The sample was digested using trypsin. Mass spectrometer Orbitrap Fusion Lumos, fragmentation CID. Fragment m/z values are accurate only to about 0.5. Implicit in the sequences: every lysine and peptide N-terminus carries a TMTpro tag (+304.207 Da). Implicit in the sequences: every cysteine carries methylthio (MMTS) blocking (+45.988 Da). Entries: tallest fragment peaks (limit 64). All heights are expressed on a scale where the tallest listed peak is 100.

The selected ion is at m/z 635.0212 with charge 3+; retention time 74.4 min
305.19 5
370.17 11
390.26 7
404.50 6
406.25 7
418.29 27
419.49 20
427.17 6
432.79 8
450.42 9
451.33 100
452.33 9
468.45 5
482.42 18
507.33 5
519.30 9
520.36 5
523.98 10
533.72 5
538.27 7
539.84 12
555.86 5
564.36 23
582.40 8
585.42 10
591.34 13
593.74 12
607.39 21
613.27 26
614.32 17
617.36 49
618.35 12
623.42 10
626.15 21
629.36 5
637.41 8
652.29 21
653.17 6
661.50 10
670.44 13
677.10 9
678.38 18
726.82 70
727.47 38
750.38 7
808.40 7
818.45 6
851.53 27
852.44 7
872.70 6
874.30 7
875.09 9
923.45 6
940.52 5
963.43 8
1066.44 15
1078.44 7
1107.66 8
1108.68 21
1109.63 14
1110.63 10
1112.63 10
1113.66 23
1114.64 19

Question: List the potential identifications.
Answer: ISM[Oxidation]PDVDFNLK
Conf.: 99%

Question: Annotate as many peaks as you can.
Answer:
ion	m/z
y1	451.33
y2	564.36
y3	678.38
y5	940.52
b1	418.29
b3	652.29
b5++	432.79
b6	963.43
b6++	482.42
b7	1078.44
b7++	539.84
b8++	613.27
b9++	670.44
b10++	726.82
y4-NH3	808.40
y5-NH3	923.45
y8-H2O++	617.36
a1	390.26
y1 13C	452.33
b3 13C	653.17

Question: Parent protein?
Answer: Neuroblast differentiation-associated protein AHNAK (AHNAK, Q09666), residues 2312 to 2322.

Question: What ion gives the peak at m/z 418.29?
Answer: For m/z 418.29, the assignment is b1: the first residue (I), charge 1+.